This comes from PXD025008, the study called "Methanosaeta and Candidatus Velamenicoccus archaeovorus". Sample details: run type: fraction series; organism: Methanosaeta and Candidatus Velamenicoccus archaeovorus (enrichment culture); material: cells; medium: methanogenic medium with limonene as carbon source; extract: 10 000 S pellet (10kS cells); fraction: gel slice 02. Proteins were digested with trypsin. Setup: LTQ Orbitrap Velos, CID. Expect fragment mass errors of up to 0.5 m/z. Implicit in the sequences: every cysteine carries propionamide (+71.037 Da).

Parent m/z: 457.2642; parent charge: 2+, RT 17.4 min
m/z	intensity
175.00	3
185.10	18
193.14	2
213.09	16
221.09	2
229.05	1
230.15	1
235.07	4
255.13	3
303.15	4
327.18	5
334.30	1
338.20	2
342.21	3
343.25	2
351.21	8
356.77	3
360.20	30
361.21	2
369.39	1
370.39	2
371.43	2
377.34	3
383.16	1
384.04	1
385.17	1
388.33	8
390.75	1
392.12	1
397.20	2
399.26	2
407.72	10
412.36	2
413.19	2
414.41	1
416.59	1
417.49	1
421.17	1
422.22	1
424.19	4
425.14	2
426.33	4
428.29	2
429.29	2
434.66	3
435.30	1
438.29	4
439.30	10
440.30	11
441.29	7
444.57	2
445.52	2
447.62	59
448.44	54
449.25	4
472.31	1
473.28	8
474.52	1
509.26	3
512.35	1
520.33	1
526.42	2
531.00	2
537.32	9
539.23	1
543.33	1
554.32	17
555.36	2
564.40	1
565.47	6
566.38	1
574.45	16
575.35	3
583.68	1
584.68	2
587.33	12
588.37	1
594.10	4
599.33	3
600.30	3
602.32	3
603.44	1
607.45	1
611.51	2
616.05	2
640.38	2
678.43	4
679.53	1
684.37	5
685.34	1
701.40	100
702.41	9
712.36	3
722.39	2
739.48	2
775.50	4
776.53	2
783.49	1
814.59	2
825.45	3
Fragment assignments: 303.15 is y2 | 360.20 is y3 | 473.28 is y4 | 587.33 is y5 | 701.40 is y6 | 351.21 is y6^2 | 407.72 is y7^2 | 213.09 is b2 | 327.18 is b3 | 441.29 is b4 | 554.32 is b5 | 739.48 is b7 | 342.21 is y3-18 | 684.37 is y6-17 | 424.19 is b4-17 | 537.32 is b5-17 | 722.39 is b7-17 | 185.10 is a2 | 361.21 is y3 M+1 | 555.36 is b5 M+1 | 588.37 is y5 M+1 | 685.34 is y6-17 M+1 | 702.41 is y6 M+1
Peptide: VINNLGQR (99%)
PTMs: none; Elemental formula: C38H68N14O12; Calculated monoisotopic mass: 912.5141 Da; Bonds covered: 7 of 7; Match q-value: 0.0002; Neutral mass: 912.514 Da; Order not fixed by the main ion series: none